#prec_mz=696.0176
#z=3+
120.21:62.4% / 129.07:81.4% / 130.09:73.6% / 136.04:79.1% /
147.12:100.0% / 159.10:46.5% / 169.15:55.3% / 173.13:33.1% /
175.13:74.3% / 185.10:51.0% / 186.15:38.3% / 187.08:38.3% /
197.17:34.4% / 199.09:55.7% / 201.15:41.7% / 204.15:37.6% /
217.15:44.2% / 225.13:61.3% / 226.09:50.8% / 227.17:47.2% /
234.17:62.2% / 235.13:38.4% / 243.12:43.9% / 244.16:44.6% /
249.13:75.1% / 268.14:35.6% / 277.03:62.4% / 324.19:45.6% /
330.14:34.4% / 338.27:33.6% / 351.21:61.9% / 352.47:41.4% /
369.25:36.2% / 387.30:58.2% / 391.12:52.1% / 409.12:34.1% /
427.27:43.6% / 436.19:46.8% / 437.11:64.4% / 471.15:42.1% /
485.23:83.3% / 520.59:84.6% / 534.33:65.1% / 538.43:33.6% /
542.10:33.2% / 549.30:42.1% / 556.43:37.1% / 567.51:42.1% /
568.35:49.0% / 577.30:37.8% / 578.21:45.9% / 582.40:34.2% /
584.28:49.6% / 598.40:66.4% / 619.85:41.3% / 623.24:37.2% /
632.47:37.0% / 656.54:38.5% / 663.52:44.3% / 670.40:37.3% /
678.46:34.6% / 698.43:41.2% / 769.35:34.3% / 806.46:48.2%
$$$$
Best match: HSTQIHS[Phospho]PVAIIELEFGK, 95%
PTMs: phosphorylation on S7 | Molecular formula: C91H145N24O30P | Precursor error: +0.7 ppm | Explained intensity: 15% | Backbone bonds with an ion: 5 of 17 | Protein match: COMM domain-containing protein 1 (Commd1, Q8K4M5) | Location: 133-150 | Observed mass: 2085.031 Da
Marked peaks: imm F (120.21) | y1 (147.12) | a2 (197.17) | y2 (204.15) | b2 (225.13) | y3 (351.21) | b9++ (534.33) | prec-H3PO4+++ (663.52)

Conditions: The sample was sourced from Mus musculus. Run on Orbitrap Fusion Lumos. The fragment scans are low resolution (about ±0.5 m/z).